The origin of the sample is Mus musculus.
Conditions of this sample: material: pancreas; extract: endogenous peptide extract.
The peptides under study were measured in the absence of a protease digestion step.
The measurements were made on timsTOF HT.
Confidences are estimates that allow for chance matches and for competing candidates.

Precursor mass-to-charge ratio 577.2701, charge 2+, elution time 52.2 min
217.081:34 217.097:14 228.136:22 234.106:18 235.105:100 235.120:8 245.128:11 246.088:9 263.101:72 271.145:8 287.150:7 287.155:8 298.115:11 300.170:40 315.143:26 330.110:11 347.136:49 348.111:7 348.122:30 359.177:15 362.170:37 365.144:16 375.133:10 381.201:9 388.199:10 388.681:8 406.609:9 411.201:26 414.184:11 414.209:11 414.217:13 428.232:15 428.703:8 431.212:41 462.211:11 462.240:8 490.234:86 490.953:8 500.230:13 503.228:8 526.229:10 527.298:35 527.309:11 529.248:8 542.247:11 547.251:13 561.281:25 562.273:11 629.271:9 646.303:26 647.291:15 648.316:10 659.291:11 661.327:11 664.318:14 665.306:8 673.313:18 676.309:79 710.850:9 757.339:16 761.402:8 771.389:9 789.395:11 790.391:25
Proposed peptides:
  DFVQWLMNT, 99%
Monoisotopic mass: 1152.5274 Da | Source protein: Pro-glucagon (Gcg, P55095) | Residues: 73-81 | Organism: Mus musculus | Precursor neutral mass: 1152.526 Da | Residues whose order the peaks leave open: D1-F2, N8-T9
Marked peaks:
mz,ion
217.081,y2-NH3+
234.106,y2+
235.105,a2+
246.088,int MN
263.101,b2+
287.150,int QW-CO
300.170,int WL
315.143,int QW
347.136,y3-H2O+
348.122,y3-NH3+
359.177,int LMN
362.170,b3+
365.144,y3+
431.212,int WLM
490.234,b4+
527.298,int VQWL
561.281,int FVQW
646.303,y5-H2O+
647.291,y5-NH3+
648.316,a5+
659.291,b5-NH3+
664.318,y5+
676.309,b5+
761.402,a6+
771.389,b6-H2O+
789.395,b6+